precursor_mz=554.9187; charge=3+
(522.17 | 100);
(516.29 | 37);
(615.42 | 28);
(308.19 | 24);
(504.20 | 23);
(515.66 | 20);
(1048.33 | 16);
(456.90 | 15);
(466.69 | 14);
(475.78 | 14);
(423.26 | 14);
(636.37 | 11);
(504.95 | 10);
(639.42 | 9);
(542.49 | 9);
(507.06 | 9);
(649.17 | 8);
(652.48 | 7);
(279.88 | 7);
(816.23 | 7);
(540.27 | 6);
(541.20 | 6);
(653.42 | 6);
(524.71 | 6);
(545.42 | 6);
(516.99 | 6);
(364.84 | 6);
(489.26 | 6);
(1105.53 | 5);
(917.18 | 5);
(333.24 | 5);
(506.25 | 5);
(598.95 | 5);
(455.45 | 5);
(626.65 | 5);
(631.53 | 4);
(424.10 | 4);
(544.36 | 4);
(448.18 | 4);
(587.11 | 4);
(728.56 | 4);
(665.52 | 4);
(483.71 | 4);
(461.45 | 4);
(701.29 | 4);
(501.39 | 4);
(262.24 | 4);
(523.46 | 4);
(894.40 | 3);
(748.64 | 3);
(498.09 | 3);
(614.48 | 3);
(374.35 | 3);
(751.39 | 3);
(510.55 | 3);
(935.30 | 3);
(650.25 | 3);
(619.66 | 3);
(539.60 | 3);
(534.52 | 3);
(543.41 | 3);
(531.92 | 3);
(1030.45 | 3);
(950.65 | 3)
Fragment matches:
262.24 → y2
308.19 → y6²⁺
333.24 → y3
364.84 → y7²⁺
456.90 → y9²⁺
475.78 → b8-H3PO4²⁺
504.20 → b9-H3PO4²⁺
515.66 → b8-H2O²⁺
522.17 → p-H3PO4³⁺
524.71 → b8²⁺
615.42 → y6
631.53 → y12-H3PO4²⁺
652.48 → b12-H3PO4²⁺
701.29 → b12²⁺
751.39 → b5
935.30 → b7
1048.33 → b8
1105.53 → b9
Call: RFS[+79.9663]LS[+79.9663]PSLGPQASR
Certainty: confident
Error: +0.9 ppm; Bond coverage: 6 of 13; Protein: Protein FAM53C (Fam53c, Q8BXQ8); Organism: Mus musculus; Measured neutral mass: 1661.734 Da

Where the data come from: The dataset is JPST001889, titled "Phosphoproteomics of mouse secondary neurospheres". organism=Mus musculus. The sample: material: secondary neurospheres (neural stem cells). enzyme=trypsin. MS used: LTQ Orbitrap. Fragment tolerance: 0.5 m/z.